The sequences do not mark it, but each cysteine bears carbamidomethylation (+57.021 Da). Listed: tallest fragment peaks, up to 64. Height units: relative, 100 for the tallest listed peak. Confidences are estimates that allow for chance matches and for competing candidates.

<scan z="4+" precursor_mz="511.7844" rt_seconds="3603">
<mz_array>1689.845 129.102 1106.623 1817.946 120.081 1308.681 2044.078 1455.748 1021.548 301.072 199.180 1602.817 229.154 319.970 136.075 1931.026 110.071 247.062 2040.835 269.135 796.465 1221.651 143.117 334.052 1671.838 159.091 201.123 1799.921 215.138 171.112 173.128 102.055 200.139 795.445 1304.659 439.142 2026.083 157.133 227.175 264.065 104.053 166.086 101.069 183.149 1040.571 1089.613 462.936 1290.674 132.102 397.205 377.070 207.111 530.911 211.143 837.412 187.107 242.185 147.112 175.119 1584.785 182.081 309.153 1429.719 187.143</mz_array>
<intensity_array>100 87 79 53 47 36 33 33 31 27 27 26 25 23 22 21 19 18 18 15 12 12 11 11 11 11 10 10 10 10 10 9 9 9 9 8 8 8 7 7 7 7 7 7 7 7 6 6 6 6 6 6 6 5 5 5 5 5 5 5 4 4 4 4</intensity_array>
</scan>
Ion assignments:
1689.845: y15+
1106.623: y10+
1817.946: y16+
120.081: imm F
1308.681: y12+
1455.748: y13+
199.180: a2+
1602.817: y14+
1931.026: y17+
1221.651: y11+
1671.838: y15-H2O+
1799.921: y16-H2O+
227.175: b2+
1290.674: y12-H2O+
242.185: internal-LK
Peptide matches:
* LLKSFFSDKRTTTTRVGS	highly likely
Precursor mass error: -1.4 ppm | Explained intensity: 44% | Bond coverage: 8 of 17 | Species: Mus musculus | Precursor neutral mass: 2043.108 Da | Order not shown by the fragments: K9-S18

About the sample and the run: The sample was obtained from Mus musculus. The spectra come from peptides that were not subjected to protease digestion. MS/MS acquired on Q Exactive.